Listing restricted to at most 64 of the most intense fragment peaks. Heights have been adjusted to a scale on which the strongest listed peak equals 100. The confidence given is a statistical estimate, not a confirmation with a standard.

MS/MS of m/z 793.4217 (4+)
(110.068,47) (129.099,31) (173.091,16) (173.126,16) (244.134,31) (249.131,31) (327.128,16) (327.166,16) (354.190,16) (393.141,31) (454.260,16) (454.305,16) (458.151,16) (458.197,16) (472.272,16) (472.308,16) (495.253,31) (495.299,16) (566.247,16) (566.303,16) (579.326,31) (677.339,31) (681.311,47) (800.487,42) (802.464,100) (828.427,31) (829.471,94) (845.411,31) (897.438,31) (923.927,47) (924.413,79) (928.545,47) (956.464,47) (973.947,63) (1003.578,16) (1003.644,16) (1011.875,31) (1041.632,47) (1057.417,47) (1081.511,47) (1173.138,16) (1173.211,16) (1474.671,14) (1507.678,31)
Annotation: 829.471: y7, 928.545: y8 +V, 1041.632: y9 +I, 1011.875: y27³⁺, 566.303: b5, 681.311: b6 +D, 1507.678: b13, 923.927: b16²⁺ +PLE
Assignment: HLESVDFKSYGDEPLEVLAIVTNEKLPK
Probability correct: 90%
Could also be: none found
Mods: none; Mass error: +0.9 ppm; Backbone bonds with an ion: 8 of 27; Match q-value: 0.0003; Observed mass: 3169.658 Da

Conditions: Sample details: organism: Schwanniomyces etchellsii; strain: CECT 11406; material: yeast cells. Digestion of the proteins employed trypsin. Data acquired on TripleTOF 6600+.